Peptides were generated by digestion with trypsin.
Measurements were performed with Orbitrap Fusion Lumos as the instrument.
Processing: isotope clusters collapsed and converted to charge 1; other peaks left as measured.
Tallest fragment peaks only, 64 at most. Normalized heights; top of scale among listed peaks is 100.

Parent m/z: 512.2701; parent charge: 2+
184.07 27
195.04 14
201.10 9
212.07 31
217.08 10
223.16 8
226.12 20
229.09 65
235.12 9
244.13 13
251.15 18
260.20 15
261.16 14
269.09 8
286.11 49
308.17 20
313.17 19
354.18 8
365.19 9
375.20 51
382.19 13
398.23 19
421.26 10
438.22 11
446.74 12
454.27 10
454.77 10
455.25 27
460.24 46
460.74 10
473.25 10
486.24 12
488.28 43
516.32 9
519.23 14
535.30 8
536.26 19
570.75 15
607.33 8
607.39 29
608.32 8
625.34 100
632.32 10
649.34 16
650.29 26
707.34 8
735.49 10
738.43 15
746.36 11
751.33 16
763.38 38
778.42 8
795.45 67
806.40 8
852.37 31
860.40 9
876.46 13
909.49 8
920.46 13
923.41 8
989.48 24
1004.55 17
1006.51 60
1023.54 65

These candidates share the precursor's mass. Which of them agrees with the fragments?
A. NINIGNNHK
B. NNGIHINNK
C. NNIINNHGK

B; NNGIHINNK. In terms of matched b and y ions, the counts are 3 for A, 14 for B and 5 for C.

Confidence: 0.99
Peak assignments:
- a2, 201.10
- b2-NH3, 212.07
- int(IH-CO), 223.16
- b2, 229.09
- y2-NH3, 244.13
- int(IH), 251.15
- y2, 261.16
- b3-NH3, 269.09
- b3, 286.11
- int(GIH), 308.17
- y5^2+, 313.17
- int(HIN), 365.19
- y3, 375.20
- y7^2+, 398.23
- int(GIHI), 421.26
- y8-NH3^2+, 446.74
- y8^2+, 455.25
- y4, 488.28
- b5-NH3, 519.23
- b5, 536.26
- y5-NH3, 608.32
- y5, 625.34
- b6-NH3, 632.32
- b6, 649.34
- y6, 738.43
- b7-NH3, 746.36
- y7-NH3, 778.42
- y7, 795.45
- b8-NH3, 860.40
- y8, 909.49
- prec, 1023.54